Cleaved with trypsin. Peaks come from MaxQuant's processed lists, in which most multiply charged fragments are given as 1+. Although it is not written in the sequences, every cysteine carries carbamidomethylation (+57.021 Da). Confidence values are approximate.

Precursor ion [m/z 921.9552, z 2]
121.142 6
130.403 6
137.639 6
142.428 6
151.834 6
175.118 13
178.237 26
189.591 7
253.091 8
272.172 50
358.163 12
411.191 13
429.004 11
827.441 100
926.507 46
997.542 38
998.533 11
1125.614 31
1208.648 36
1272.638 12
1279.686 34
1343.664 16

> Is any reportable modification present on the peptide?
Yes, it bears oxidation on M7.

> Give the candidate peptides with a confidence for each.
ELDAAAM(ox)QAVGQELQPR, very strong

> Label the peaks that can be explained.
[(827.441, "y7"), (272.172, "y2"), (926.507, "y8"), (997.542, "y9"), (1208.648, "y11-CH4SO"), (1279.686, "y12-CH4SO"), (1125.614, "y10"), (1343.664, "y12"), (411.191, "b4-H2O"), (175.118, "y1"), (1272.638, "y11"), (358.163, "b3")]

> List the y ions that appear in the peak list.
y1, y2, y7, y8, y9, y10, y11 and y12.

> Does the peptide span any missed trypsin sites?
No, none.

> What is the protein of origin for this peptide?
Talin-1 isoform X1 (LOC113499982, A0A7E5W6Y1, Trichoplusia ni), residues 1691 to 1707.

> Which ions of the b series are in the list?
b3.